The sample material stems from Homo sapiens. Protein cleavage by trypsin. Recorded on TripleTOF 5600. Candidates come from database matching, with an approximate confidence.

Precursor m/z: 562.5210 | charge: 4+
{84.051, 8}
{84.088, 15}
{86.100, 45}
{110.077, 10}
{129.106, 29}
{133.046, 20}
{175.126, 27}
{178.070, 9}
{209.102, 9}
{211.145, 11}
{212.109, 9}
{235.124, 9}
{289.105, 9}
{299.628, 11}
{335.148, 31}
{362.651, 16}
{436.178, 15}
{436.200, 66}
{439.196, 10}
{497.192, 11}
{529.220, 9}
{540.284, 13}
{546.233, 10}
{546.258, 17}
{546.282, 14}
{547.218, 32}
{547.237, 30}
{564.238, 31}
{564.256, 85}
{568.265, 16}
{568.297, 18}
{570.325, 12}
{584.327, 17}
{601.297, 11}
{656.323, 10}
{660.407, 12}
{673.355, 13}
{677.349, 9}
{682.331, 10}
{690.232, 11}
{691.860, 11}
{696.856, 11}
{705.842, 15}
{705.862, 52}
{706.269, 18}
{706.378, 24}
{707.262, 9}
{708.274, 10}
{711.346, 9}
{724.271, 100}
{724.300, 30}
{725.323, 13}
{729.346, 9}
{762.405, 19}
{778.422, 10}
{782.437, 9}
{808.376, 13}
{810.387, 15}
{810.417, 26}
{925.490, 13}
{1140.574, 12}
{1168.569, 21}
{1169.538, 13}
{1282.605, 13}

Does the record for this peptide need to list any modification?
The answer is yes: carbamidomethylation on C15 and carbamidomethylation on C18.

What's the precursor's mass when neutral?
Taking the proton mass 1.00728 off the m/z and then multiplying by 4 gives 2246.055 Da.

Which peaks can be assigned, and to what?
ion	m/z
y2 +C[+57.0215]R	335.148
y3 +T	436.200
y4 +Q	564.256
y5 +C[+57.0215]	724.300
y5(2+)	362.651
b6	673.355
b7 +H	810.417
b10(2+) +PLF	584.327
b12(2+) +EG	677.349
b13(2+) +G	705.862
b14(2+) +L	762.405
y4-17	547.237
y5-18	706.269
y5-17	707.262
b13-18(2+)	696.856
a7	782.437
internal-PLFEGG	601.297

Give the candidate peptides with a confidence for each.
KNPVSFHPLFEGGLC[+57.0215]QTC[+57.0215]R
Estimated probability: 99%
Could also be: -